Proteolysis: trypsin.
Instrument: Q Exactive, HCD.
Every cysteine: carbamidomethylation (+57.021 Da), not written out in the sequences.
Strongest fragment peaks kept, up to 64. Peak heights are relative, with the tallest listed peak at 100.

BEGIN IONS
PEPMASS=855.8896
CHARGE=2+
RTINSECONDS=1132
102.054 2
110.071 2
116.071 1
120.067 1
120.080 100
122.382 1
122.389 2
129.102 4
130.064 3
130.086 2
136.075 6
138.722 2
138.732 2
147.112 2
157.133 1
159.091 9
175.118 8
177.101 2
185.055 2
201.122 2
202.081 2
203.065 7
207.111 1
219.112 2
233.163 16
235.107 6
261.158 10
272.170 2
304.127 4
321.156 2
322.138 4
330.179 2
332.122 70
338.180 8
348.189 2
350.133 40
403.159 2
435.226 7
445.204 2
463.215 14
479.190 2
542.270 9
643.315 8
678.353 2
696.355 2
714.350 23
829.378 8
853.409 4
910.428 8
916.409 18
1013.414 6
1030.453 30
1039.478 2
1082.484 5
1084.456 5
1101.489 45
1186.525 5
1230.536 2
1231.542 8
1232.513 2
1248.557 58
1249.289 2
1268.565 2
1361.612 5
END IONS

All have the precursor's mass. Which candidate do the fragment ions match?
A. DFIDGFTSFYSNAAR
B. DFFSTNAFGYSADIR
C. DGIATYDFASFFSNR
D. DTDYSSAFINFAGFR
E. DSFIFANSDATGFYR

Answer: E, DSFIFANSDATGFYR.

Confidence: 99%
Interpreted peaks:
mz,ion
120.08,immonium F
136.08,immonium Y
175.12,y1
185.06,b2-H2O
202.08,internal NS
203.07,b2
207.11,internal SF-CO
219.11,internal FA
233.16,internal FI-CO
235.11,internal SF
261.16,internal FI
321.16,y2-NH3
322.14,a3
330.18,internal SFI-H2O
332.12,b3-H2O
338.18,y2
348.19,internal SFI
350.13,b3
445.20,b4-H2O
463.22,b4
542.27,y4
643.32,y5
714.35,y6
829.38,y7
916.41,y8
1030.45,y9
1084.46,y10-NH3
1101.49,y10
1230.54,y11-H2O
1248.56,y11